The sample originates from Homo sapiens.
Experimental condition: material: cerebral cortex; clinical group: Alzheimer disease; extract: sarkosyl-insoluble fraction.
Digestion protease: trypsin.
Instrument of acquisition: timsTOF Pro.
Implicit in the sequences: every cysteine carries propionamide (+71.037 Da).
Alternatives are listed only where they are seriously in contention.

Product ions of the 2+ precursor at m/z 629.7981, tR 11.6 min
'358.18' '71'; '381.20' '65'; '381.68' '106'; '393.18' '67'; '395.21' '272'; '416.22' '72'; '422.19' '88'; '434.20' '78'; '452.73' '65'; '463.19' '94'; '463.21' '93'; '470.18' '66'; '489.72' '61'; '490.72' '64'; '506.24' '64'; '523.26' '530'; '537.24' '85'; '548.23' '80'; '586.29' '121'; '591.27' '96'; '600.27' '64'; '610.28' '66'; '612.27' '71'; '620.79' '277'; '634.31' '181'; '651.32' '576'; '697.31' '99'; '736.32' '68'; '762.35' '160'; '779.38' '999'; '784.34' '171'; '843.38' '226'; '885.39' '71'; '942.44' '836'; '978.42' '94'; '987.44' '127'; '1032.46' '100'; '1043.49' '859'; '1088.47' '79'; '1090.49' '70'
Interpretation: SQTYQQQYGR, 0.99
Mods: none
Share of listed intensity explained: 66%
Protein match: Annexin A4 (ANXA4, P09525)
Residues: 125-134
Taxon: Homo sapiens
Observed mass: 1257.582 Da
Order not shown by the fragments: S1-Q2, Y8-R10
What each peak is: y6-NH3^2+ (381.68), y3 (395.21), b4-NH3 (463.19), y7-NH3^2+ (463.21), y4-NH3 (506.24), y4 (523.26), precursor-H2O^2+ (620.79), y5 (651.32), b6 (736.32), y6-NH3 (762.35), y6 (779.38), y7 (942.44), y8 (1043.49)